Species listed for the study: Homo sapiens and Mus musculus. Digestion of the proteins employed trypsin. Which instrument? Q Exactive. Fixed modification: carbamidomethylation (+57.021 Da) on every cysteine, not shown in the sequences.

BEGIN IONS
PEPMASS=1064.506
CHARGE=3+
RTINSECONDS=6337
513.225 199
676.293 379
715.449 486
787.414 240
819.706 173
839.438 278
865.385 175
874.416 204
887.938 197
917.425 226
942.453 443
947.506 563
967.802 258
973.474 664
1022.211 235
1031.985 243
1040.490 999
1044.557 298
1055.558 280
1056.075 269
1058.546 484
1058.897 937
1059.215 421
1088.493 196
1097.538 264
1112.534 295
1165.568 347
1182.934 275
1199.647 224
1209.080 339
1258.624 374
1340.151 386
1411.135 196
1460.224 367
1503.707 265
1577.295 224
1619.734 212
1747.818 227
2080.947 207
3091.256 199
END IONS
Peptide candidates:
* ASDPAAYVSHLPVHQDGSCNGLQHYAALGR, probability 0.90
Share of listed intensity explained: 39% | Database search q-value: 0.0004 | Source protein: DNA-directed RNA polymerase, mitochondrial (POLRMT, O00411) | Measured neutral mass: 3190.496 Da
Fragment ions: b6+ at 513.225 | b7+ at 676.293 | y7+ at 787.414 | y16-NH3++ at 865.385 | y27+++ at 973.474 | y19-NH3++ at 1031.985 | y19++ at 1040.490 | b11+ at 1112.534 | y21++ at 1165.568 | y11+ at 1199.647 | y22++ at 1209.080 | y23++ at 1258.624 | y24++ at 1340.151 | y14+ at 1503.707